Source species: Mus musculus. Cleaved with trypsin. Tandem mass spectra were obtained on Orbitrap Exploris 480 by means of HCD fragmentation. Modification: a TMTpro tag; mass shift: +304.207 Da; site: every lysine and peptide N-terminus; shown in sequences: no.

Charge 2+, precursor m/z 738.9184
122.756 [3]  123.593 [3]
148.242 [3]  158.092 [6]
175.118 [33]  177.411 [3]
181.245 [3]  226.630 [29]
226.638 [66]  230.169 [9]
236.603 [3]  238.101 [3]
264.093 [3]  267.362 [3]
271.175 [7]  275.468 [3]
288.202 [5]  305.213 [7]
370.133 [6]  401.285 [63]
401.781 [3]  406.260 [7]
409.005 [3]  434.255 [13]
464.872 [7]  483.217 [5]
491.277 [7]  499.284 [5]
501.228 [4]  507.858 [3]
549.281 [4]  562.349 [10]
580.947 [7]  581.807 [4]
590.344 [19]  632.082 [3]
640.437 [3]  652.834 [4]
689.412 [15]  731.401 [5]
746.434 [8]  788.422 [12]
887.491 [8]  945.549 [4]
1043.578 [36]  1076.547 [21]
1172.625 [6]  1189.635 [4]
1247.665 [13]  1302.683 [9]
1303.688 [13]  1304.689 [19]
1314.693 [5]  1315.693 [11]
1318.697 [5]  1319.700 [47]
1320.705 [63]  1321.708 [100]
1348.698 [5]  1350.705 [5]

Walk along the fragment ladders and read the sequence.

The 2+ precursor ion, m/z 738.9184, has neutral mass 1475.822 Da.

y ions: C-terminus first, starting mass water plus a proton (19.018):
y1 175.118: +156.100 = R
y2 288.202: +113.084 = L/I
y3 401.285: +113.083 = L/I
y(n) 731.401: +330.116 = a gap that this step does not resolve
y(n) 788.422: +57.021 = G
y(n) 887.491: +99.069 = V
y(n) 1043.578: +156.087 = maybe R, or G + V; order not shown
Mass difference, last y ion to MH+: 433.25 = E with the terminal +304.21

We read the b series from the N-terminus, starting from a proton (1.007):
b1 434.255: +433.248 = E with the terminal +304.21
b2 491.277: +57.022 = G
b3 590.344: +99.067 = V
b4 689.412: +99.068 = V
b5 746.434: +57.022 = G
b(n) 1076.547: +330.113 = a gap that this step does not resolve
b(n) 1189.635: +113.088 = L/I
How far from the last b ion to MH+ minus water? 269.18 = maybe L/I + R; order not shown

Sequence with mass gaps: EGVVG<gap 330.113>LLR. Any L could be I.

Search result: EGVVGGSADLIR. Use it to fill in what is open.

330.113 Da is GSAD, whose residues add up to 330.118.
The whole peptide comes to 1475.827 Da, against 1475.822 measured.

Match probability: 99%
Matched peaks: 401.285 (y3), 1043.578 (y11), 175.118 (y1), 1076.547 (b9), 590.344 (b3), 689.412 (b4), 434.255 (b1), 788.422 (y8), 562.349 (a3), 887.491 (y9), 746.434 (b5), 305.213 (tag ion), 491.277 (b2), 406.260 (a1), 271.175 (y2-NH3), 158.092 (y1-NH3), 288.202 (y2), 731.401 (y7), 499.284 (y4-NH3), 1189.635 (b10)